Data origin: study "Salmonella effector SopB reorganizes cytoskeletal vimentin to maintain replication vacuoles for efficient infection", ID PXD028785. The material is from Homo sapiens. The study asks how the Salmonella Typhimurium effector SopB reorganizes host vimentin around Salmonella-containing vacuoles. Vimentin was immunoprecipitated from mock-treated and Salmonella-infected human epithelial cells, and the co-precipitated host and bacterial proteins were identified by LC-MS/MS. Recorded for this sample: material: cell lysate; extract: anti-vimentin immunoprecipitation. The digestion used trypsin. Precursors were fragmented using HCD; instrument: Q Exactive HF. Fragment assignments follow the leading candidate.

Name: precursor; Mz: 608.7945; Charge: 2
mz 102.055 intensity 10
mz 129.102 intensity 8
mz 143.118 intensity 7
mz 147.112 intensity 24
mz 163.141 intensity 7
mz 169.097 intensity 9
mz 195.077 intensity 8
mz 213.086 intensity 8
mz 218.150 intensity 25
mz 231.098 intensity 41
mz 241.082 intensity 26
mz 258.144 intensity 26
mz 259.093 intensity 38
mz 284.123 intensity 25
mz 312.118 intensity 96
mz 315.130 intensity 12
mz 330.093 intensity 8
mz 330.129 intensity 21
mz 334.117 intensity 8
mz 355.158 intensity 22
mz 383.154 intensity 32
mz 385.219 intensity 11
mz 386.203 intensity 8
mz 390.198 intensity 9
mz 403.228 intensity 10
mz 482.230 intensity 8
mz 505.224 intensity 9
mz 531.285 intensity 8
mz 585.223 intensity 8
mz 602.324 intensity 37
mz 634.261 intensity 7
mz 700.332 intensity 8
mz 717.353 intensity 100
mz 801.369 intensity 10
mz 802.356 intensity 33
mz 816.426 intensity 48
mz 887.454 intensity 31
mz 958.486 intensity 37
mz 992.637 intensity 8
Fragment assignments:
y1 +K 147.112
y3 +QQ 403.228
y4 +Q 531.285
y5 +A 602.324
y6 +D 717.353
y7 +V 816.426
y8 +A 887.454
y9 +A 958.486
b2 +EE 259.093
b3 +A 330.129
y1-H2O 129.102
y2-NH3 258.144
y3-H2O 385.219
y3-NH3 386.203
y6-NH3 700.332
b2-H2O 241.082
b3-H2O 312.118
b4-H2O 383.154
b5-H2O 482.230
a1 102.055
a2 231.098
int. DAQ 315.130
ID: EEAAVDAQQQK
Confidence in the match: 99%
PTMs: none
Elemental formula: C49H81N15O21
Matched intensity: 75%
Bonds covered: 8 of 10
Species: Homo sapiens
Residues whose order the peaks leave open: none